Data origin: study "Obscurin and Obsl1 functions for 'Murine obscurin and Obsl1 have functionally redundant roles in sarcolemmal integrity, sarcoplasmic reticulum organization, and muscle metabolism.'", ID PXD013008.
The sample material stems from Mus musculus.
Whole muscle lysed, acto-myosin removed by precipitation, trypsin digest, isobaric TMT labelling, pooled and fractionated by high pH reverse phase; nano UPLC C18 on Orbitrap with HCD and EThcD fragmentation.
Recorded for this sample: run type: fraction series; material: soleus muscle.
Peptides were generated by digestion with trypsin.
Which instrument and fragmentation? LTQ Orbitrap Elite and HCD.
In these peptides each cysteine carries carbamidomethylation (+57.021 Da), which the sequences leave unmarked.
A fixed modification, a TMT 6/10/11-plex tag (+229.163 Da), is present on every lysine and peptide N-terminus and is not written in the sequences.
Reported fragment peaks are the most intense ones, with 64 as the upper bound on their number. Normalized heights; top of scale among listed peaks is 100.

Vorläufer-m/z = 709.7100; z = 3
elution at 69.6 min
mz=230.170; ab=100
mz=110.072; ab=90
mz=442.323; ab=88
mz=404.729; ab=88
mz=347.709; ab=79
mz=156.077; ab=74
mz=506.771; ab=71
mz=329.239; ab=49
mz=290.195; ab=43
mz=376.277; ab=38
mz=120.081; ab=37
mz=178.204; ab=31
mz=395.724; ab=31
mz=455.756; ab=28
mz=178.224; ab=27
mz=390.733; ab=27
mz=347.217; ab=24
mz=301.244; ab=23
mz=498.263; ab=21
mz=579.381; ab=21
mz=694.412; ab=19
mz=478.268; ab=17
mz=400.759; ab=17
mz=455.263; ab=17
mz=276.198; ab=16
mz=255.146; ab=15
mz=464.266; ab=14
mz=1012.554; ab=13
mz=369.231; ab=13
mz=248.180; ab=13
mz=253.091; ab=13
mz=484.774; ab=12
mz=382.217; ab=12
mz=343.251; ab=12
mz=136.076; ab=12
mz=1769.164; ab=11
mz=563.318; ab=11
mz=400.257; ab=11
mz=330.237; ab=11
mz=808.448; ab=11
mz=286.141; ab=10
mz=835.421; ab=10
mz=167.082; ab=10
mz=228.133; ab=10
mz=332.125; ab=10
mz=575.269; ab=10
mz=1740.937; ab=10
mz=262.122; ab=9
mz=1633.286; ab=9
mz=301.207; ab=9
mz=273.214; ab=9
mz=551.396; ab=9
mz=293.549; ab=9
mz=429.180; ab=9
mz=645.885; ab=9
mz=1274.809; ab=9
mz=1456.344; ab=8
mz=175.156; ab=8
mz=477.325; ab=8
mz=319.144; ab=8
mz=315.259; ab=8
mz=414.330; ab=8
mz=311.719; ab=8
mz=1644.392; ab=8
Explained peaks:
imm H	110.072
imm F	120.081
y1	156.077
intact tag	230.170
y2	255.146
internal VEG	286.141
b3++	290.195
a1	301.244
b1	329.239
b4++	347.709
b5-H2O++	395.724
b5++	404.729
a2	414.330
b2	442.323
b6++	478.268
b7-NH3++	498.263
b7++	506.771
a3	551.396
b8++	563.318
b3	579.381
b4	694.412
b5	808.448
b7	1012.554
Best hit: VIHDNFGIVEGLM[Oxidation]TTVH (prob. 99%)
Modified residues: oxidation on M13
Chemical formula: C92[13C]4H152N23[15N]O28S
Mass error: +2.3 ppm
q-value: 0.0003
Measured neutral mass: 2126.108 Da